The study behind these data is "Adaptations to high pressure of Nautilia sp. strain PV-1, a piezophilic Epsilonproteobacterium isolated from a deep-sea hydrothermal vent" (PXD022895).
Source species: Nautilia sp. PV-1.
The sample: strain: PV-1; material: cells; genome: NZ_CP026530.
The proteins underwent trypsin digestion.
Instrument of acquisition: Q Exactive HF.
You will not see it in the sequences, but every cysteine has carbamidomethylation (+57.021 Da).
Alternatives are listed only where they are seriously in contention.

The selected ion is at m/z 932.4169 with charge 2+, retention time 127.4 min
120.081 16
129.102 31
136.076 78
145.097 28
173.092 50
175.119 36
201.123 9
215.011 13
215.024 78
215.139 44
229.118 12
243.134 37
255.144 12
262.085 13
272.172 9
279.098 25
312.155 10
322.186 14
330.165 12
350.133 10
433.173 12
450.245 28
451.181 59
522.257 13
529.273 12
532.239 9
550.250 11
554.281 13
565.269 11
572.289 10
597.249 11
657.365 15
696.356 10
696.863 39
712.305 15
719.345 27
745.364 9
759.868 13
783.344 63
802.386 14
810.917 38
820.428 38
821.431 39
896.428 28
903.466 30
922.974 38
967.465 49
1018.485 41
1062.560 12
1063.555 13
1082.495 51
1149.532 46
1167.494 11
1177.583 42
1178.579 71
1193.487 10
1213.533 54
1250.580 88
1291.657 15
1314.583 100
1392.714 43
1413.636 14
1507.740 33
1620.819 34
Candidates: {"TAYDVTMDALAM[Oxidation]DQFR": "very strong, 99%"}
Modifications: oxidation on M12
Formula: C79H122N20O28S2
Calculated mass: 1862.8179 Da
Precursor error: +0.7 ppm
Bonds covered: 13 of 15
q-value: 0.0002
Protein: ATP-citrate synthase (ATP-citrate (Pro-S-)-lyase) (NAMH_0714, B9L917)
Residues: 90-105
Neutral mass: 1862.819 Da
Order not fixed by the main ion series: T1-A2, Y3-D4
Matched peaks:
y11: 1314.58
y11-CH4SO: 1250.58
imm. Y: 136.08
y6: 783.34
b4: 451.18
y10: 1213.53
y9: 1082.50
b2: 173.09
y8: 967.47
y10-CH4SO: 1149.53
y1: 175.12
y8-CH4SO: 903.47
y3: 450.25
y7: 896.43
a2: 145.10
y6-CH4SO: 719.35
imm. F: 120.08
y5: 712.31
y12: 1413.64
y2: 322.19
a5: 522.26
b4-H2O: 433.17
y4: 565.27
b5: 550.25
int. AYD: 350.13
b5-H2O: 532.24